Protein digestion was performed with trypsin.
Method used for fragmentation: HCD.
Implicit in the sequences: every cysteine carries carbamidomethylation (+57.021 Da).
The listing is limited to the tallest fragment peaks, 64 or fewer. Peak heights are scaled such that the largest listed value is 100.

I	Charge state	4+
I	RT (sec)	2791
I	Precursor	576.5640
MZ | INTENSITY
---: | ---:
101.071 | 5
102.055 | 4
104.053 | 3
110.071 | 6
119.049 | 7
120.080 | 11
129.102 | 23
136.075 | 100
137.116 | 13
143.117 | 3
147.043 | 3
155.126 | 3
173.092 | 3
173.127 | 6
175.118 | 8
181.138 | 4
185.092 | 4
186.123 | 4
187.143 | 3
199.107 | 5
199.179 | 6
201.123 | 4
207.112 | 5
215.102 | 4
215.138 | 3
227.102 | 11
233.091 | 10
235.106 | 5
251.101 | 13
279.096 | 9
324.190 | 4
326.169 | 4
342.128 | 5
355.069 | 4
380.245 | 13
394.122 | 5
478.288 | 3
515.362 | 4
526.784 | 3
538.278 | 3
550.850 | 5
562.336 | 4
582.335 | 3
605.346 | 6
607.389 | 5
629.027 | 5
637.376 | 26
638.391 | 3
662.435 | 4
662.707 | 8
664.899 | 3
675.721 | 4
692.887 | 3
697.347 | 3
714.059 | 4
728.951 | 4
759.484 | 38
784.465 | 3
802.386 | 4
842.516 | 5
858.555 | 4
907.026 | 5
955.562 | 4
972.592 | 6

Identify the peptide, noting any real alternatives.
YDDPEVQKDIKNVPFKIVR
Reliability: almost certain, 99%

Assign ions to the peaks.
101.071 is imm Q | 102.055 is imm E | 120.080 is imm F | 136.075 is imm Y | 175.118 is y1 | 199.107 is internal-PE-CO | 227.102 is internal-PE | 251.101 is a2 | 279.096 is b2 | 326.169 is internal-PEV | 342.128 is internal-DPE | 380.245 is y6++ | 394.122 is b3 | 478.288 is y8-NH3++ | 515.362 is y4 | 550.850 is y9++ | 607.389 is y10++ | 637.376 is y16+++ | 662.435 is y5 | 664.899 is y11++ | 675.721 is y17+++ | 697.347 is internal-PEVQKD | 714.059 is y18+++ | 728.951 is y12++ | 759.484 is y6 | 784.465 is y13-NH3++ | 842.516 is y14++ | 858.555 is y7 | 907.026 is y15++ | 955.562 is y16++ | 972.592 is y8